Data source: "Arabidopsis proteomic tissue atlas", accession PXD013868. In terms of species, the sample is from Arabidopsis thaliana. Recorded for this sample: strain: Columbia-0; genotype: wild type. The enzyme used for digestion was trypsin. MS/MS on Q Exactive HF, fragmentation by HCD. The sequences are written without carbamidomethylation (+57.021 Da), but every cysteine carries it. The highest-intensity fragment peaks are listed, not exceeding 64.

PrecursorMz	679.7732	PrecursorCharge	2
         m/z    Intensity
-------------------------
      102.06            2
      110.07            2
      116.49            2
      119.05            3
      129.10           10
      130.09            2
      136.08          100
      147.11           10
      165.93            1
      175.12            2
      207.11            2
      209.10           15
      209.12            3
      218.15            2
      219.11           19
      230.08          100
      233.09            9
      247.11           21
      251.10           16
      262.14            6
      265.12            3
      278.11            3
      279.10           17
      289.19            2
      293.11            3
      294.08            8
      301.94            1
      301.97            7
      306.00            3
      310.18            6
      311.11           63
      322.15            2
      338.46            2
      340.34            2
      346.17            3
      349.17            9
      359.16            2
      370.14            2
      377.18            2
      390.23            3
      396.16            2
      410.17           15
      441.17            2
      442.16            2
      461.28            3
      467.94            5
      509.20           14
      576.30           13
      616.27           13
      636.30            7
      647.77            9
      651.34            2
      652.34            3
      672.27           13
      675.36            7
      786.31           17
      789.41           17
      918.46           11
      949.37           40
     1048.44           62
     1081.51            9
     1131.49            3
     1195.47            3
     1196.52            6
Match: YM[Oxidation]VYNYCSDK (confidence 99%)
Modified residues: oxidation on M2; Mass error: -0.0 ppm; Matched intensity: 54%; Cleavages seen: 9 of 9; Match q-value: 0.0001; Residues whose order the peaks leave open: none
Labelled peaks: y1 147.11, y2 262.14, y3 349.17, y4 509.20, y5 672.27, y6 786.31, y7 949.37, y8 1048.44, y9 1195.47, b2 311.11, b3 410.17, y1-H2O 129.10, y1-NH3 130.09, b2-CH4SO 247.11, b3-CH4SO 346.17, parent-CH4SO++ 647.77, internal YN 278.11, Y immonium 136.08
Probably mixed in: YDYENVDATAAK (2+), giving y2 218.15, b2 279.10, y3 289.19, y4 390.23, b3 442.16, y6 576.30, y7 675.36, y8 789.41, y9 918.46, y10 1081.51